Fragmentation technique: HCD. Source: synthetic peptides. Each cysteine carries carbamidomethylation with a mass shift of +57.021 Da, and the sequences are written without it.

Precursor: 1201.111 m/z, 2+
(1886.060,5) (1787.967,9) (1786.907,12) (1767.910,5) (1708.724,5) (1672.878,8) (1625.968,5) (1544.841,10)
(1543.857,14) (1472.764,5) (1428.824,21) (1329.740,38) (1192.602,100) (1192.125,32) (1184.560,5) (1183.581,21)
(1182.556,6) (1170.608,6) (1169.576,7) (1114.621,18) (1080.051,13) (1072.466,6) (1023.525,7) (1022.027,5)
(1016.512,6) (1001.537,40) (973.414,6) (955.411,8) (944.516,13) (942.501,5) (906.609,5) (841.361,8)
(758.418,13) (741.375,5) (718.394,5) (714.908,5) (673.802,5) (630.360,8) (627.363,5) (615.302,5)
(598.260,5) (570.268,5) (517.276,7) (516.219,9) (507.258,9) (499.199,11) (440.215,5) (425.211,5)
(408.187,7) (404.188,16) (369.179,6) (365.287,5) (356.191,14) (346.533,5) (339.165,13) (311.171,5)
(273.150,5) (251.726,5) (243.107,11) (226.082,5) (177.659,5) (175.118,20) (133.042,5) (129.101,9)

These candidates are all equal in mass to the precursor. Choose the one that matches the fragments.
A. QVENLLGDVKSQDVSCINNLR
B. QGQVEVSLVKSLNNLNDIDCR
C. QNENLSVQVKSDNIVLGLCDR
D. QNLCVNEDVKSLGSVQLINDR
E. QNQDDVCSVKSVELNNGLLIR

Chosen: D (QNLCVNEDVKSLGSVQLINDR).

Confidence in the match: secure
Marked peaks: 133.04 imm(C(cam)); 175.12 y1; 226.08 b2-NH3; 243.11 b2; 339.17 b3-NH3; 356.19 b3; 404.19 y3; 499.20 b4-NH3; 516.22 b4; 517.28 y4; 598.26 b5-NH3; 615.30 b5; 630.36 y5; 714.91 y13(2+); 741.38 y6-NH3; 758.42 y6; 841.36 b7-NH3; 944.52 y8; 955.41 b8-H2O; 973.41 b8; 1001.54 y9; 1023.53 y18(2+); 1072.47 b9; 1080.05 y19(2+); 1114.62 y10; 1182.56 b10-H2O; 1192.13 prec-H2O(2+); 1192.60 prec-NH3(2+); 1329.74 y12; 1428.82 y13; 1543.86 y14; 1672.88 y15; 1786.91 y16